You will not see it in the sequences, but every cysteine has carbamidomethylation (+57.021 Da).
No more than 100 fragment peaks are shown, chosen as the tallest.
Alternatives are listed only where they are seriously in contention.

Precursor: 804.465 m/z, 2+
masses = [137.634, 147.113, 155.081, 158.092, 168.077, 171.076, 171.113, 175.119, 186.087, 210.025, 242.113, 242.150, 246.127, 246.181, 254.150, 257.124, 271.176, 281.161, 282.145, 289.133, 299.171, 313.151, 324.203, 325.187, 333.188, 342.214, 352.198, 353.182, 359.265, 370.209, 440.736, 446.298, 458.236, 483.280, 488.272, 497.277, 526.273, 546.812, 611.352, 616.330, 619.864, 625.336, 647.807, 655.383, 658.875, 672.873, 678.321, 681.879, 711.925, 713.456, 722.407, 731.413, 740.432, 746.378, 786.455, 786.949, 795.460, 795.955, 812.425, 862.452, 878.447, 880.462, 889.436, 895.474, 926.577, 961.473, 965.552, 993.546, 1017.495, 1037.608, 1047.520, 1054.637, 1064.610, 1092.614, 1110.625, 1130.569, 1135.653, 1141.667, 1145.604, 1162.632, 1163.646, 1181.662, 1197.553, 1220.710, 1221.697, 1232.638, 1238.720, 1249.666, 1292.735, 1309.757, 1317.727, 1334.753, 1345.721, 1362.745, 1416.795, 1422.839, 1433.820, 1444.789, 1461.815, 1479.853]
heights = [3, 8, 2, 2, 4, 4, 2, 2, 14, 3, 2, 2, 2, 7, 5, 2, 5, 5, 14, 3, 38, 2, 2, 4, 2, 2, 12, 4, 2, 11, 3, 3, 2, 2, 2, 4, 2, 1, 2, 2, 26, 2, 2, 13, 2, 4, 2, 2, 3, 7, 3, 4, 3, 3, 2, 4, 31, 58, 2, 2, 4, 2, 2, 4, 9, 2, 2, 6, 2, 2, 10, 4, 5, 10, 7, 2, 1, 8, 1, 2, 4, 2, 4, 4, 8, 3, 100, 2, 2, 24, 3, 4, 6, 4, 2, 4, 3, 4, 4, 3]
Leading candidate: QGLAPSQGRPGLSLVK (prob. 99%)
Formula: C70H122N22O21 | Calculated monoisotopic mass: 1606.9155 Da | Bond coverage: 12 of 15 | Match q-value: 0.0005 | From protein: Collagen alpha-1(VI) chain (COL6A1, P12109) | Observed mass: 1606.915 Da | Termini: one end was not made by the enzyme | Order taken from the database: G8-R9, P10-L12
Fragment assignments:
- 147.113: y1 +K
- 246.181: y2 +V
- 359.265: y3 +L
- 446.298: y4 +S
- 713.456: y7 +PGL
- 926.577: y9 +GR
- 1054.637: y10 +Q
- 1141.667: y11 +S
- 1238.720: y12 +P
- 619.864: y12(2+)
- 1309.757: y13 +A
- 655.383: y13(2+)
- 1422.839: y14 +L
- 711.925: y14(2+)
- 1479.853: y15 +G
- 740.432: y15(2+)
- 186.087: b2 +QG
- 299.171: b3 +L
- 370.209: b4 +A
- 895.474: b9
- 1162.632: b12 +PGL
- 1249.666: b13 +S
- 625.336: b13(2+)
- 1362.745: b14 +L
- 681.879: b14(2+)
- 1461.815: b15 +V
- 731.413: b15(2+)
- 1037.608: y10-17
- 1220.710: y12-18
- 1221.697: y12-17
- 611.352: y12-17(2+)
- 1292.735: y13-17
- 168.077: b2-18
- 281.161: b3-18
- 282.145: b3-17
- 352.198: b4-18
- 353.182: b4-17
- 878.447: b9-17
- 1145.604: b12-17
- 1232.638: b13-17
- 616.330: b13-18(2+)
- 1345.721: b14-17
- 672.873: b14-18(2+)
- 1444.789: b15-17
- 722.407: b15-18(2+)
- 158.092: a2
- 271.176: a3
- 342.214: a4
- 1334.753: a14
- 1433.820: a15
- 795.460: parent-18(2+)
- 795.955: parent-17(2+)
- 155.081: int. PG
- 171.113: int. GL
- 242.150: int. GLA
- 313.151: int. PSQ
- 526.273: int. PSQGR

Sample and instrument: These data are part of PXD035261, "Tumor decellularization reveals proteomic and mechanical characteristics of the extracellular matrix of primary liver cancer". In terms of species, the sample is from Homo sapiens. The peptides come from proteins digested with trypsin. Instrument used: Orbitrap Fusion Lumos. Fragmentation used: HCD.